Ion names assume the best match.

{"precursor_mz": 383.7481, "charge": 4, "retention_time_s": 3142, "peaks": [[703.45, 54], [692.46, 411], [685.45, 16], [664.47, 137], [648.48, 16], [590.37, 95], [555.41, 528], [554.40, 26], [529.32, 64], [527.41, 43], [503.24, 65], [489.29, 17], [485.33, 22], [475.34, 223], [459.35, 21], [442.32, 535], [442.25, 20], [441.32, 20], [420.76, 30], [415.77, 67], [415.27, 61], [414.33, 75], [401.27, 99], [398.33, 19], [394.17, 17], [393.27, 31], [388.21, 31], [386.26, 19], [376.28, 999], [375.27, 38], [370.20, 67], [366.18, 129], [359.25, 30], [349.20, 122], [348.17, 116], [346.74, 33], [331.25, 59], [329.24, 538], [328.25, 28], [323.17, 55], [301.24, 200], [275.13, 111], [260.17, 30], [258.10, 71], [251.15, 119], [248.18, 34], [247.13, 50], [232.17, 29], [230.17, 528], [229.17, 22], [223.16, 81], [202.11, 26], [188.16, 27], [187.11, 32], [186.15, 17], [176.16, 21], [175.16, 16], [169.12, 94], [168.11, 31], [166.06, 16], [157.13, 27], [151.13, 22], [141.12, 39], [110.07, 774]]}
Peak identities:
m/z 376.28: y1
m/z 110.07: imm(H)
m/z 329.24: b1
m/z 442.32: b2
m/z 555.41: b3
m/z 230.17: tag ion
m/z 692.46: b4
m/z 475.34: y2
m/z 301.24: a1
m/z 664.47: a4
m/z 366.18: int. HLD
m/z 251.15: int. LH
m/z 275.13: int. HH
m/z 590.37: y3
m/z 223.16: int. LH-CO
m/z 414.33: a2
m/z 503.24: int. HHLD
m/z 529.32: b7²⁺
m/z 415.27: b5²⁺
m/z 703.45: y4
m/z 247.13: int. HH-CO
m/z 527.41: a3
m/z 346.74: b4²⁺
m/z 388.21: int. LHH
m/z 359.25: y1-NH3
m/z 420.76: y5²⁺
m/z 489.29: y6²⁺
m/z 685.45: y4-H2O
Top hit: [TMT6plex]-VLLHHLDVK[TMT6plex] (0.99)
PTMs: a TMT 6/10/11-plex tag on the N-terminus and a TMT 6/10/11-plex tag on K9; Formula: C66[13C]8H124N16[15N]2O16; Monoisotopic mass: 1530.9652 Da; Intensity explained: 81%; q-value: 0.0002; Organism: Mus musculus; Observed mass: 1530.963 Da; Stretches of unproven order: none

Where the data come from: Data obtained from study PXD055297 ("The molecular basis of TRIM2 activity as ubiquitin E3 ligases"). Species listed for the study: Homo sapiens and Mus musculus. Experimental condition: method: TMT isobaric labelling, high pH reversed-phase fractionation, nanoLC-MS/MS DDA; fraction: fraction 7. Enzyme used for proteolysis: trypsin. Fragment ions were generated by HCD.